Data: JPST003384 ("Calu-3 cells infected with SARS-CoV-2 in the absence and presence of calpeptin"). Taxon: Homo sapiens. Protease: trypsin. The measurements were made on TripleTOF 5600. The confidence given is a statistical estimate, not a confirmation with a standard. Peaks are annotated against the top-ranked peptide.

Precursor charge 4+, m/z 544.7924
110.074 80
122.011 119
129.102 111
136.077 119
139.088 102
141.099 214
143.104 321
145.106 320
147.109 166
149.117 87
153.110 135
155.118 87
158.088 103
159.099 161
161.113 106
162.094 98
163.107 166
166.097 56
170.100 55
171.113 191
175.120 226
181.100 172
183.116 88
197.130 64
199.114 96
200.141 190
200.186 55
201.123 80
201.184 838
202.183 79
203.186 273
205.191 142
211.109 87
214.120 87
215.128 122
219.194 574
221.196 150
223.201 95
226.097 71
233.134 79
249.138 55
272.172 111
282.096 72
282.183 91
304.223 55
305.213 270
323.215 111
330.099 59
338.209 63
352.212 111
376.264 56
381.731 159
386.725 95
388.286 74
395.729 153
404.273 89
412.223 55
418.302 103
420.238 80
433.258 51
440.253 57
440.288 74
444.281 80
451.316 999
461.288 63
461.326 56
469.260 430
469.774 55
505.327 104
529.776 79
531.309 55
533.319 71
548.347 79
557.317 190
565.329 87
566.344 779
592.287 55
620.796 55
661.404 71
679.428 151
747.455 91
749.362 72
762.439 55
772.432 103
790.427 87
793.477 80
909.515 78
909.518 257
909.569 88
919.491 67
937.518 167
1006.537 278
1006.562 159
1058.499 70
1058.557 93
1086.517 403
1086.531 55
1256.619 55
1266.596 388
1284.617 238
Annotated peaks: 451.316 is y1, 566.344 is y2, 679.428 is y3, 793.477 is y4, 352.212 is b3²⁺, 395.729 is b4²⁺, 937.518 is b5, 469.260 is b5²⁺, 1086.517 is b6, 592.287 is b7²⁺, 1284.617 is b8, 749.362 is b10²⁺, 772.432 is b4-H2O, 386.725 is b4-H2O²⁺, 919.491 is b5-H2O, 1266.596 is b8-H2O, 909.518 is a5, 1256.619 is a8, 412.223 is PTVN internal, 305.213 is cleaved tag
Leading candidate: [+304.2054]-RNQSFC[+45.9877]PTVNLDK[+304.2054]
Posterior probability: 99%
PTMs: an iTRAQ 8-plex tag on the N-terminus, methylthio (MMTS) blocking on C6 and an iTRAQ 8-plex tag on K13 | Precursor error: +0.7 ppm | Matched intensity: 33% | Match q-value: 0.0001 | Protein's organism: Homo sapiens | Observed mass: 2175.140 Da